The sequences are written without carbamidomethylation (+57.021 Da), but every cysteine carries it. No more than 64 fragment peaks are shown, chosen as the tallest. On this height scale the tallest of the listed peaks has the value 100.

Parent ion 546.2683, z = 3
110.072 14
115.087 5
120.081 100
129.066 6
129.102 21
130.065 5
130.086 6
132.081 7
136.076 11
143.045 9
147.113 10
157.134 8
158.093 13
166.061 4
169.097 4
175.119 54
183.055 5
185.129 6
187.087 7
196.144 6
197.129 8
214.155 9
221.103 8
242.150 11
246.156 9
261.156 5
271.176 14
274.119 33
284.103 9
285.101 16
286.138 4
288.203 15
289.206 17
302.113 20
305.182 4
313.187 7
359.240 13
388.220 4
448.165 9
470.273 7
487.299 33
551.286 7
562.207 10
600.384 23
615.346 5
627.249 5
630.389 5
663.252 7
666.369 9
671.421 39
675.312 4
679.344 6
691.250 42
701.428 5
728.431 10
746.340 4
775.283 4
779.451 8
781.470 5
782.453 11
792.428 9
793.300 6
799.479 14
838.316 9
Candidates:
1. M(ox)HYNEFQALQLAR	0.99
Mods: oxidation on M1; Formula: C72H109N21O21S; Calculated monoisotopic mass: 1635.7828 Da; Mass error: +0.2 ppm; Share of listed intensity explained: 61%; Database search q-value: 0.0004; Order not fixed by the main ion series: M1-H2
Peak assignments: 110.072 = imm(H), 120.081 = imm(F), 136.076 = imm(Y), 157.134 = int(AL-CO), 158.093 = y1-NH3, 175.119 = y1, 185.129 = int(AL), 214.155 = int(LQ-CO), 221.103 = b2-CH4SO, 242.150 = int(LQ), 246.156 = y2, 285.101 = b2, 313.187 = int(QAL), 359.240 = y3, 448.165 = b3, 470.273 = y4-NH3, 487.299 = y4, 562.207 = b4, 600.384 = y5, 627.249 = b5-CH4SO, 663.252 = a5, 671.421 = y6, 691.250 = b5, 782.453 = y7-NH3, 799.479 = y7, 838.316 = b6

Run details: The study covers Spodoptera frugiperda and Trichoplusia ni. The sample: strain: Sf21; material: cells; extract: tryptic peptides, high pH reversed-phase prefractionated; method: MaxQuant Andromeda peak list, HCD FTMS. Digestion: trypsin. Fragment m/z values are singly charged equivalents where a charge could be assigned, and as recorded otherwise.